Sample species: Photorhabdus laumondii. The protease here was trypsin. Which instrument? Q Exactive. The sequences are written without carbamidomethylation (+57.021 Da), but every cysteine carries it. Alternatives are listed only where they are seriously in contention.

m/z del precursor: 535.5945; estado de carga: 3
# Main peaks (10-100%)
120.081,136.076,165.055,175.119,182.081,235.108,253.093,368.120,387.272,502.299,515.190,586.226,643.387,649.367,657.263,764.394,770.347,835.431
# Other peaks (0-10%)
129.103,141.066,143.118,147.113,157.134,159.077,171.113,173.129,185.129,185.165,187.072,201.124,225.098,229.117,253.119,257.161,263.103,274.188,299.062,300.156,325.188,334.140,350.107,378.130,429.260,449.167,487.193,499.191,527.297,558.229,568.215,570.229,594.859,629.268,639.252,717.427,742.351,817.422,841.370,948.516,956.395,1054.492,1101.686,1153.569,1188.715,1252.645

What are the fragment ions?
mz,ion
175.119,y1 +R
274.188,y2 +V
387.272,y3 +L
502.299,y4 +D
649.367,y5 +F
325.188,y5^2
764.394,y6 +D
835.431,y7 +A
948.516,y8 +I
253.093,b2 +DH
368.120,b3 +D
515.190,b4 +F
586.226,b5 +A
657.263,b6 +A
770.347,b7 +I
257.161,y2-17
817.422,y7-18
350.107,b3-18
568.215,b5-18
639.252,b6-18
225.098,a2
487.193,a4
558.229,a5
629.268,a6
742.351,a7
157.134,internal AI-28
159.077,internal AD-28
185.129,internal AI
187.072,internal AD
201.124,internal DL-28
229.117,internal DL
235.108,internal DF-28
263.103,internal DF
300.156,internal IAD
334.140,internal DFA
378.130,internal DFD
449.167,internal ADFD
120.081,Imm-F

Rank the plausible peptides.
DHDFAAIADFDLVR (almost certain)

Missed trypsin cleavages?
Missed sites: 0.